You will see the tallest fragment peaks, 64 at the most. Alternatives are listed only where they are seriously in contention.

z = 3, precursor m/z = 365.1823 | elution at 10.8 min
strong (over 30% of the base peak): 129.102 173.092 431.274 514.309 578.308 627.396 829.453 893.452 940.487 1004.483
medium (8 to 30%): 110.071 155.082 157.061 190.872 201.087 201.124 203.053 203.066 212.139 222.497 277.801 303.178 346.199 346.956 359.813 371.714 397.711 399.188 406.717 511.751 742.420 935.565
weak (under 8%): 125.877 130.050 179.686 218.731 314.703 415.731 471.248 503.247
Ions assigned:
303.178 → y2
431.274 → y3
578.308 → y4
346.199 → y5^2
893.452 → y7
511.751 → y8^2
201.087 → b2
130.050 → y1-NH3
514.309 → y4-CH4SO
627.396 → y5-CH4SO
742.420 → y6-CH4SO
829.453 → y7-CH4SO
1004.483 → y8-H2O
173.092 → a2
Best candidate: AESDIM[Oxidation]KRQ
Probability correct: 99%
Alternatives: n/a
Modified residues: oxidation on M6
Theoretical neutral mass: 1092.5234 Da
Matched intensity: 66%
Backbone bonds with an ion: 6 of 8
Observed mass: 1092.525 Da
Residues the ladder does not order: S3-D4, R8-Q9

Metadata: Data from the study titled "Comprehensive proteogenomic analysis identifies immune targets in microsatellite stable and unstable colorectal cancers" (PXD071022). Sample organism: Homo sapiens. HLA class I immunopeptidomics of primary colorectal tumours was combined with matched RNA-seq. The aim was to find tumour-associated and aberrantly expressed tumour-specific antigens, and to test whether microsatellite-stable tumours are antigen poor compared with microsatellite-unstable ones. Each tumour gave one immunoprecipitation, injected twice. The peptides were measured without protease digestion. For these measurements the instrument was Orbitrap Ascend.